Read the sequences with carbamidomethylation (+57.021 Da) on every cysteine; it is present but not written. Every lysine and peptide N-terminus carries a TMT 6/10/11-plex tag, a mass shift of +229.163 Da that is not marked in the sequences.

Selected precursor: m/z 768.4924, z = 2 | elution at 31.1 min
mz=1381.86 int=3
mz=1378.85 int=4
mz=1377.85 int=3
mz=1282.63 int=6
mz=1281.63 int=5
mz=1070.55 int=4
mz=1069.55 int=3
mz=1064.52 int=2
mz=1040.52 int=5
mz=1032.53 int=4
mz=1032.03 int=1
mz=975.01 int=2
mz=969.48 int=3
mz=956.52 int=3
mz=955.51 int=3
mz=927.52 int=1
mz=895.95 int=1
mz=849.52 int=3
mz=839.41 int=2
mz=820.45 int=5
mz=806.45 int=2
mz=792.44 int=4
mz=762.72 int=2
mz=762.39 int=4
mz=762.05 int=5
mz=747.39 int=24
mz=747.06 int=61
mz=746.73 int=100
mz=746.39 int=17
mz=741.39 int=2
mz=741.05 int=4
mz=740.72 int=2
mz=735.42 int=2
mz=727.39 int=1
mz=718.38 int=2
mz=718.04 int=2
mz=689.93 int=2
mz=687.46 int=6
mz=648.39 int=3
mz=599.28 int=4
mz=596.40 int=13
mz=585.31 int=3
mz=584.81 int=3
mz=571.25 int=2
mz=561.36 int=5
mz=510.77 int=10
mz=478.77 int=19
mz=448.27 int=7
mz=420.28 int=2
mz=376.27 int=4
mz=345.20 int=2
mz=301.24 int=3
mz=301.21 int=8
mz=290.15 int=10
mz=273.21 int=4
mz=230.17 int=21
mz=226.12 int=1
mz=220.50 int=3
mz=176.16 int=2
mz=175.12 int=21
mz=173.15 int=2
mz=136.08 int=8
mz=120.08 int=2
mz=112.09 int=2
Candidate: DFKPTLK
Confidence: likely, 75%
Also possible: anything else (long shot, 25%)
Neutral mass: 1534.970 Da
Annotation:
mz=1381.86 int=3 (?)
mz=1378.85 int=4 (?)
mz=1377.85 int=3 (?)
mz=1282.63 int=6 (?)
mz=1281.63 int=5 (?)
mz=1070.55 int=4 (?)
mz=1069.55 int=3 (?)
mz=1064.52 int=2 (?)
mz=1040.52 int=5 (?)
mz=1032.53 int=4 (?)
mz=1032.03 int=1 (?)
mz=975.01 int=2 (?)
mz=969.48 int=3 (?)
mz=956.52 int=3 (?)
mz=955.51 int=3 (?)
mz=927.52 int=1 (?)
mz=895.95 int=1 (?)
mz=849.52 int=3 (b3)
mz=839.41 int=2 (?)
mz=820.45 int=5 (?)
mz=806.45 int=2 (?)
mz=792.44 int=4 (?)
mz=762.72 int=2 (?)
mz=762.39 int=4 (?)
mz=762.05 int=5 (?)
mz=747.39 int=24 (?)
mz=747.06 int=61 (?)
mz=746.73 int=100 (?)
mz=746.39 int=17 (?)
mz=741.39 int=2 (?)
mz=741.05 int=4 (?)
mz=740.72 int=2 (?)
mz=735.42 int=2 (?)
mz=727.39 int=1 (?)
mz=718.38 int=2 (?)
mz=718.04 int=2 (?)
mz=689.93 int=2 (?)
mz=687.46 int=6 (y4)
mz=648.39 int=3 (?)
mz=599.28 int=4 (?)
mz=596.40 int=13 (y6^2)
mz=585.31 int=3 (?)
mz=584.81 int=3 (?)
mz=571.25 int=2 (?)
mz=561.36 int=5 (?)
mz=510.77 int=10 (?)
mz=478.77 int=19 (?)
mz=448.27 int=7 (?)
mz=420.28 int=2 (?)
mz=376.27 int=4 (y1)
mz=345.20 int=2 (b1)
mz=301.24 int=3 (?)
mz=301.21 int=8 (?)
mz=290.15 int=10 (?)
mz=273.21 int=4 (?)
mz=230.17 int=21 (cleaved tag)
mz=226.12 int=1 (?)
mz=220.50 int=3 (?)
mz=176.16 int=2 (?)
mz=175.12 int=21 (?)
mz=173.15 int=2 (?)
mz=136.08 int=8 (?)
mz=120.08 int=2 (immonium F)
mz=112.09 int=2 (?)
Likely also present: AFISSGYNPDKPM(ox)EDR, charge 3, m/z 767.73; its peaks: 175.12 [y1] | 290.15 [y2] | 448.27 [b2] | 561.36 [b3] | 648.39 [b4] | 735.42 [b5] | 792.44 [b6] | 955.51 [b7] | 1069.55 [b8] | 1281.63 [b10]

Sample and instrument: Source species: Oceanidesulfovibrio marinus. Experimental condition: run type: fraction series; strain: CS1; material: cells. Proteins were digested with trypsin. Note that the data were acquired on Q Exactive Plus with HCD fragmentation.